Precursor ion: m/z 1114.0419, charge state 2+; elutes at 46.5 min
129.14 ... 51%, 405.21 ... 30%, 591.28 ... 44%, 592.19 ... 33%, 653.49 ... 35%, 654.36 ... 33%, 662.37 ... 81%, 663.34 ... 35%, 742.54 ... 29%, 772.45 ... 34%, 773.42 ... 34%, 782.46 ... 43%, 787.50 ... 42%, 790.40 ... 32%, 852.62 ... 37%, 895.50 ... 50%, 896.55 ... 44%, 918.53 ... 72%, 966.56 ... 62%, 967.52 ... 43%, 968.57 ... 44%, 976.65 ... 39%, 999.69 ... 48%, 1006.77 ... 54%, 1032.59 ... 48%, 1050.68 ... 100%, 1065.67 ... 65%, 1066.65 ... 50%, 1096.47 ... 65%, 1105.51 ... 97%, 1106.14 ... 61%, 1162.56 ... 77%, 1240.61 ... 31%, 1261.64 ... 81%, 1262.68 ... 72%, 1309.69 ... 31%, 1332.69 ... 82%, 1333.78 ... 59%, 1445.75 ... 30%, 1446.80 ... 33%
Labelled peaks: 405.21 = y(3) +EEK, 591.28 = y(5) +GE, 662.37 = y(6) +A, 790.40 = y(7) +Q, 918.53 = y(8) +K, 1162.56 = y(10) +ED, 1261.64 = y(11) +V, 1332.69 = y(12) +A, 1445.75 = y(13) +L, 852.62 = y(15)++ +EE, 999.69 = y(17)++ +FF, 653.49 = b(5), 782.46 = b(6) +E, 895.50 = b(7) +L, 966.56 = b(8) +A, 1065.67 = b(9) +V, 1309.69 = b(11) +ED, 976.65 = b(17)++, 129.14 = y(1)-H2O, 663.34 = y(6) iso1, 967.52 = b(8) iso1, 1066.65 = b(9) iso1, 1262.68 = y(11) iso1, 1333.78 = y(12) iso1, 1446.80 = y(13) iso1
Proposed sequence: KTFFEELAVEDKQAGEEEK
Certainty: near certain
Bonds covered: 13 of 18
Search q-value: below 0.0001
Source protein: ATP-binding cassette sub-family F member 1 (ABCF1, Q8NE71)
Measured neutral mass: 2226.069 Da

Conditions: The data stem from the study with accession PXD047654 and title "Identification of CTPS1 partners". The specimen is from Homo sapiens. The sample: strain: HEK293T; material: cells; extract: GFP-Trap immunoprecipitate, on-bead tryptic digest. The protein sample was treated with trypsin for digestion. Instrument and fragmentation method: Orbitrap Fusion, HCD. MS2 resolution: low (0.5 m/z tolerance).